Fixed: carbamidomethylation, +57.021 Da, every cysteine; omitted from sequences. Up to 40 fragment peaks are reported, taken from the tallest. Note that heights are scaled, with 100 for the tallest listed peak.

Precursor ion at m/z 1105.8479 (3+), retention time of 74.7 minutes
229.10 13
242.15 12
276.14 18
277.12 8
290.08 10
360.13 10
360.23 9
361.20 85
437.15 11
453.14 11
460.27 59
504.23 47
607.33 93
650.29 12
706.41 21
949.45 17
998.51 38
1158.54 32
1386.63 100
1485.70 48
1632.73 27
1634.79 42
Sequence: IVFECAQTSGSPMFQFVNNCEYVFVWR (prob. 0.90)
Molecular formula: C151H215N37O42S3
Theoretical neutral mass: 3314.4987 Da
Precursor mass error: +7.0 ppm
Matched intensity: 87%
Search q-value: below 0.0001
Protein's organism: Mus musculus
Measured neutral mass: 3314.522 Da
Residues whose order the peaks leave open: I1-F3, E4-T8, S9-F16, E21-Y22, W26-R27
Fragment matches: 229.10 is int. PM | 276.14 is int. FQ | 277.12 is int. FE | 290.08 is int. EC | 360.13 is int. CAQ | 360.23 is b3 | 361.20 is y2 | 437.15 is int. FEC | 453.14 is int. CEY | 460.27 is y3 | 504.23 is int. PMFQ | 607.33 is y4 | 706.41 is y5 | 949.45 is b8 | 998.51 is y7 | 1158.54 is y8 | 1386.63 is y10 | 1485.70 is y11

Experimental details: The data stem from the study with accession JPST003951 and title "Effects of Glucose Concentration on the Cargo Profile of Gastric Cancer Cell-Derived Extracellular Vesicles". The sample was obtained from Mus musculus. The sample: strain: GAN-KP gastric cancer cells; material: extracellular vesicles from conditioned medium. Proteins were proteolysed with trypsin. For these measurements the instrument was Q Exactive.